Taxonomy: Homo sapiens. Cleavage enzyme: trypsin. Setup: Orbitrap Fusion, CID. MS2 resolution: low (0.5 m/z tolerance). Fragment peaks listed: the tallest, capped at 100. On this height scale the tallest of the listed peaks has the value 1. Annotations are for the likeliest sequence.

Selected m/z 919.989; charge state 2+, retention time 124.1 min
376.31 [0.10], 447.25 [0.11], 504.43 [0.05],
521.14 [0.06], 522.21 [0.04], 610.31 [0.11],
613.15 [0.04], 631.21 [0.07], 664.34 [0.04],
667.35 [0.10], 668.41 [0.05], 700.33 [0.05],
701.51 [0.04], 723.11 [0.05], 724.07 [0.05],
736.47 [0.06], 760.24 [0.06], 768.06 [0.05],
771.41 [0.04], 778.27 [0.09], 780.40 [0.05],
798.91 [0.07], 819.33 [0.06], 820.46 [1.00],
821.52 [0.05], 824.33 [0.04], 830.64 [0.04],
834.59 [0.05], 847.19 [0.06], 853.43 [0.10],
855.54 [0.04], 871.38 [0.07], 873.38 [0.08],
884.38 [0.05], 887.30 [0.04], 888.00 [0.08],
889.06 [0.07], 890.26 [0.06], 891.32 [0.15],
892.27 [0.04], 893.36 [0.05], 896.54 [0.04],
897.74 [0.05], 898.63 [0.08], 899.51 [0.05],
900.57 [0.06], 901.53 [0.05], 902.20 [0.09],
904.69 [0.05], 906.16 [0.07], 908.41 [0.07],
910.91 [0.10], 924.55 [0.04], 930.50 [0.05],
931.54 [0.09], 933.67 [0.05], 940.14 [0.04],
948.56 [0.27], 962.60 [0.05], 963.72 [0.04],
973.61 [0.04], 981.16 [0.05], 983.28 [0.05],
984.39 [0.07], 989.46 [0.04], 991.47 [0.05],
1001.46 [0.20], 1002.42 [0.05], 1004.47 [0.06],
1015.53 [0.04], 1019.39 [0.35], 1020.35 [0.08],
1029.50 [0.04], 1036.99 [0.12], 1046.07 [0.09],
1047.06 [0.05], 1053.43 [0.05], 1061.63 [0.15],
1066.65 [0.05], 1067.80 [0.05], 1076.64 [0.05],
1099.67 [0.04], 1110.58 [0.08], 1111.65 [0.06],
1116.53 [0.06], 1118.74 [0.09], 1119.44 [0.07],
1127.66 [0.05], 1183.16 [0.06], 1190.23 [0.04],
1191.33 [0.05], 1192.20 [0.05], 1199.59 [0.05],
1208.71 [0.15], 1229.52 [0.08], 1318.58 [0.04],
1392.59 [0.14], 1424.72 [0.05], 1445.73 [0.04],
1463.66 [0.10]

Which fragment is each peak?
- 376.31: y1
- 447.25: y2
- 610.31: y3
- 613.15: b6-H2O
- 631.21: b6
- 760.24: b7-H2O
- 778.27: b7
- 820.46: y5
- 821.52: y5 M+1
- 873.38: b8-H2O
- 891.32: b8
- 892.27: b8 M+1
- 910.91: p-H2O++
- 930.50: y6-H2O
- 931.54: y6-NH3
- 948.56: y6
- 991.47: a9
- 1001.46: b9-H2O
- 1019.39: b9
- 1020.35: b9 M+1
- 1061.63: y7
- 1116.53: b10
- 1208.71: y8
- 1229.52: b11
- 1392.59: b12
- 1424.72: y10
- 1445.73: b13-H2O
- 1463.66: b13

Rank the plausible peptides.
* LEGDSEFLQPLYAK[TMT6plex] (0.99)

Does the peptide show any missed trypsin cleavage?
Count: 0.